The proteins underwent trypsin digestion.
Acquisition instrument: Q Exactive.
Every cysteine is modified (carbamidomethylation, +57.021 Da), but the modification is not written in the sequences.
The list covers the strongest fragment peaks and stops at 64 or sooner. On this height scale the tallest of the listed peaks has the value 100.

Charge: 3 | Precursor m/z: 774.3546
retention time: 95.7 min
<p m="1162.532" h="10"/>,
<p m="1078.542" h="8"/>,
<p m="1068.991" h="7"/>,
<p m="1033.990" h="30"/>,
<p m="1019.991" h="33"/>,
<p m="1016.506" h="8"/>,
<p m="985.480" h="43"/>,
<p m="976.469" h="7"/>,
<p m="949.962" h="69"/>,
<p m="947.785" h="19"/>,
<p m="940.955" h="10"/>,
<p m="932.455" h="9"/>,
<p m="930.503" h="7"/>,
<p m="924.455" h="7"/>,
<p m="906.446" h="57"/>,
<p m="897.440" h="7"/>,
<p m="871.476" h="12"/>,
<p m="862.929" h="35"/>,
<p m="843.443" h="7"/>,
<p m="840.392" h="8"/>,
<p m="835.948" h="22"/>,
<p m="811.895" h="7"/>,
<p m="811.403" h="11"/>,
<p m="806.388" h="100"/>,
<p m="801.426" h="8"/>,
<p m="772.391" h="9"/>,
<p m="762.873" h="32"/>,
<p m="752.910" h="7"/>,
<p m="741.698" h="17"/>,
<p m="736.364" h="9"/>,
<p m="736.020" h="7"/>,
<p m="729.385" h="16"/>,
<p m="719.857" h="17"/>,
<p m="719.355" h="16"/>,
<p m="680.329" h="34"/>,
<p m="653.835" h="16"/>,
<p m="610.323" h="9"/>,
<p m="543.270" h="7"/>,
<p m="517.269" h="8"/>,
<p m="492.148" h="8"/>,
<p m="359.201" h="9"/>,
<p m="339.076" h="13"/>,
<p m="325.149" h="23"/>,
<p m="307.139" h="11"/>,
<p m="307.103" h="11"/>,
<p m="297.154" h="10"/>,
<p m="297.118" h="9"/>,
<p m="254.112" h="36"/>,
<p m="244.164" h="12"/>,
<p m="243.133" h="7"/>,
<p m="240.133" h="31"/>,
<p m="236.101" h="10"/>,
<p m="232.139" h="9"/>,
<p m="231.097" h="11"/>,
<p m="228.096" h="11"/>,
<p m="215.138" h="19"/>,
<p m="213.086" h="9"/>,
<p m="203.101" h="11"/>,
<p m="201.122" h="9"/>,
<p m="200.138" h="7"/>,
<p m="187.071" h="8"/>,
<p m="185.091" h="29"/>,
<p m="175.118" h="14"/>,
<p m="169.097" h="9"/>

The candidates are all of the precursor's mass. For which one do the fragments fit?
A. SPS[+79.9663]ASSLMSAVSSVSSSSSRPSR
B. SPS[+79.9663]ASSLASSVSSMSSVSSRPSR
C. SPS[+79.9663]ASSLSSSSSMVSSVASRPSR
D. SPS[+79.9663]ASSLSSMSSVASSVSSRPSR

Result: D, SPS[+79.9663]ASSLSSMSSVASSVSSRPSR. Count the b and y ions that match: 9 for A, 9 for B, 11 for C and 13 for D.

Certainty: 0.95
Peak identities: [(175.12, "y1+"), (185.09, "b2+"), (201.12, "internal-SL"), (254.11, "b3-H3PO4+"), (325.15, "b4-H3PO4+"), (359.20, "y3+"), (492.15, "b5-H2O+"), (517.27, "y10++"), (610.32, "y12++"), (653.84, "y13++"), (719.36, "y14++"), (719.86, "y14++ M+1"), (762.87, "y15++"), (806.39, "y16++"), (862.93, "y17++"), (897.44, "y18-H2O++"), (906.45, "y18++"), (940.96, "y19-H2O++"), (949.96, "y19++"), (976.47, "y20-H2O++"), (985.48, "y20++"), (1016.51, "y10-NH3+"), (1019.99, "y21-H3PO4++")]